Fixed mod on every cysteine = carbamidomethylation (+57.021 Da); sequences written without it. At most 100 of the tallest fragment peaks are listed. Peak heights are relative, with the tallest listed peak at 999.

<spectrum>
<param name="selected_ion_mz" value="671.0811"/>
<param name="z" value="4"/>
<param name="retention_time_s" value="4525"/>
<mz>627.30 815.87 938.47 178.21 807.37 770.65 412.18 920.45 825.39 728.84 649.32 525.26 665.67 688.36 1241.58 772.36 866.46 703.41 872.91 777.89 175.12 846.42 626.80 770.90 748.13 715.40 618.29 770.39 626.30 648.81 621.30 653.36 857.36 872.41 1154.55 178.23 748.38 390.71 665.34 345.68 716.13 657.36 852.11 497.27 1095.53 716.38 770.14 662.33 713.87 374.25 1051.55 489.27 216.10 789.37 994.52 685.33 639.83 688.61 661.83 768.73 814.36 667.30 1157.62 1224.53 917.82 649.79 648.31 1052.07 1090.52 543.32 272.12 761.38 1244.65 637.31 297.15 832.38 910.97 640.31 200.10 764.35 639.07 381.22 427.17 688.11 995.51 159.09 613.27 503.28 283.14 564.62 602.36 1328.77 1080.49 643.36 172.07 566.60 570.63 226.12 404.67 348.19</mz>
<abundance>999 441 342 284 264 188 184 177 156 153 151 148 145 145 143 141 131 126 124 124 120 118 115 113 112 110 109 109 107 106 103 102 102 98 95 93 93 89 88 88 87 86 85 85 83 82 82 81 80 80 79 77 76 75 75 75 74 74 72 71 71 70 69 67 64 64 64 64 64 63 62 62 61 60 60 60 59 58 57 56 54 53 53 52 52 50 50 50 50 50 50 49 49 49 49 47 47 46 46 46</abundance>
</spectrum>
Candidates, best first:
1. GMTHPLSTLISSSQSCQYTLDAKR - 99%
Chemical formula: C112H185N33O39S2 | Theoretical neutral mass: 2680.2949 Da | Backbone bonds with an ion: 17 of 23 | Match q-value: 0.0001 | Precursor neutral mass: 2680.295 Da
Peak identities: 175.12 [y1], 374.25 [y3], 427.17 [b4], 489.27 [y4], 602.36 [y5], 621.30 [y10++], 637.31 [b6], 685.33 [y11++], 703.41 [y6], 728.84 [y12++], 772.36 [y13++], 807.37 [b8-H2O], 815.87 [y14++], 825.39 [b8], 866.46 [y7], 872.41 [y15++], 872.91 [y15++ M+1], 920.45 [b9-H2O], 938.47 [b9], 994.52 [y8], 1051.55 [b10], 1154.55 [y9], 1241.58 [y10]

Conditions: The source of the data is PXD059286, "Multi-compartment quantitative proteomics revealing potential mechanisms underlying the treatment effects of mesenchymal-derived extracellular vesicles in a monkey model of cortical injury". Sample organism: Macaca mulatta. Aged female rhesus monkeys received a cortical injury to the hand area of primary motor cortex and were given intravenous vehicle (PBS) or mesenchymal stromal cell-derived extracellular vesicles; brain tissue, CSF and plasma proteomes were profiled over time. These runs are depleted plasma collected 14 days after injury, before the second infusion, from six monkeys. The sample: material: depleted plasma; health: cortical injury of primary motor cortex; time: 14 days after injury (before second infusion). The proteins had been digested by trypsin. The instrument was Orbitrap Fusion Lumos, and the fragmentation method was HCD.